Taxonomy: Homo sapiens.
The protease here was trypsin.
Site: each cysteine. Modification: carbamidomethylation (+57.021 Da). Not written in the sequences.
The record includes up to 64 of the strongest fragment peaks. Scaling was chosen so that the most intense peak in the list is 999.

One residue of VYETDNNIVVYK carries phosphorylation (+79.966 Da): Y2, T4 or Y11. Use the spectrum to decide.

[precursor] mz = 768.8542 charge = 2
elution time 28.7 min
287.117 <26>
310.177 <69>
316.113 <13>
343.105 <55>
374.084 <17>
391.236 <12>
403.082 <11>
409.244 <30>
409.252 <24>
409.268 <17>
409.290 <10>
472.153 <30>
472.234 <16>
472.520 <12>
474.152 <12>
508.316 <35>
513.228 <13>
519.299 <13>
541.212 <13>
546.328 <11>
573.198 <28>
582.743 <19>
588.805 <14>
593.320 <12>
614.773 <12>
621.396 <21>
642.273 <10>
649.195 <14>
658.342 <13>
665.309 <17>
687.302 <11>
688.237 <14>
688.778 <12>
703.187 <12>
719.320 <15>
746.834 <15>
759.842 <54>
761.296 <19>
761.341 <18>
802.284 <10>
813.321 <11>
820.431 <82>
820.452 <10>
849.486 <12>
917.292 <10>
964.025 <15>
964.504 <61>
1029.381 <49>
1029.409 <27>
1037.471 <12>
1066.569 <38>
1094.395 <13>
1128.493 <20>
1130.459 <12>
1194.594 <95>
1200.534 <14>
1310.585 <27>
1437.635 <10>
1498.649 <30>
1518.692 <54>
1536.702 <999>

With the modification at Y2, the peptide reads VY[Phospho]ETDNNIVVYK. Agreement with b_2 at 343.105, b_3 at 472.153 and y_10 at 1194.594 is found for Y2 but not for T4. A fit to y_2 at 310.177, y_8 at 964.504 and y_10 at 1194.594 is obtained with Y2 and not with Y11.

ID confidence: 0.99
Peak assignments:
| m/z | ion |
|---|---|
| 310.177 | y_2 |
| 343.105 | b_2 |
| 391.236 | y_3-H2O |
| 409.244 | y_3 |
| 472.153 | b_3 |
| 508.316 | y_4 |
| 573.198 | b_4 |
| 588.805 | y_10-H2O(2+) |
| 621.396 | y_5 |
| 719.320 | y_11(2+) |
| 759.842 | precursor-H2O(2+) |
| 849.486 | y_7 |
| 964.504 | y_8 |
| 1029.381 | b_8 |
| 1194.594 | y_10 |
| 1437.635 | y_11 |
| 1536.702 | precursor |